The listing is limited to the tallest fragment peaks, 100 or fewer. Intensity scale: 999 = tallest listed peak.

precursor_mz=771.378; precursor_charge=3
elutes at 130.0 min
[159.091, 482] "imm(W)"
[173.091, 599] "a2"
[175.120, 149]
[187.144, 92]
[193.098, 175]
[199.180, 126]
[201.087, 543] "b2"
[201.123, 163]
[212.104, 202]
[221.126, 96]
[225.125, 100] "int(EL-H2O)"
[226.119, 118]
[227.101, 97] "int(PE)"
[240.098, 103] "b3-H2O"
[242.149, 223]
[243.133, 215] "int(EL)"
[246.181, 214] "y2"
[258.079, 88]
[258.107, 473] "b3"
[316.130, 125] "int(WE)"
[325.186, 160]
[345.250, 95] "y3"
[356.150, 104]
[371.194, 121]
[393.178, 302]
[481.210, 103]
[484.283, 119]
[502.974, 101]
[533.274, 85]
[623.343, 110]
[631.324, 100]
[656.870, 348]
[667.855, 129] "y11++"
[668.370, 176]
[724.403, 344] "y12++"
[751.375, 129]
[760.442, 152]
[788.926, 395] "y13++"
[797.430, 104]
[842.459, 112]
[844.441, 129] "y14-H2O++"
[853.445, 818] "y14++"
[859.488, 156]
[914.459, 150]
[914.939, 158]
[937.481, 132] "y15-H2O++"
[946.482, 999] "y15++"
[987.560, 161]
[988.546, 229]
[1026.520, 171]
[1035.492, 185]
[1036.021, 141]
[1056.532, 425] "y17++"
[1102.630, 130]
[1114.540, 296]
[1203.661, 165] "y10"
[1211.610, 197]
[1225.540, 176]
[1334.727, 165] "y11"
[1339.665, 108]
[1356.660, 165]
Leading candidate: AEGYWEELMDTFRPEIVVK
Conf.: very high, 99%
Chemical formula: C106H158N24O32S
Calculated mass: 2311.1195 Da
Explained intensity: 52%
Bonds covered: 10 of 18
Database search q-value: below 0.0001
Observed mass: 2311.112 Da

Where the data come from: The sample analysed here came from Cricetulus griseus. Proteins were digested with trypsin. The measurements used Orbitrap Eclipse as the mass spectrometer and HCD for fragmentation.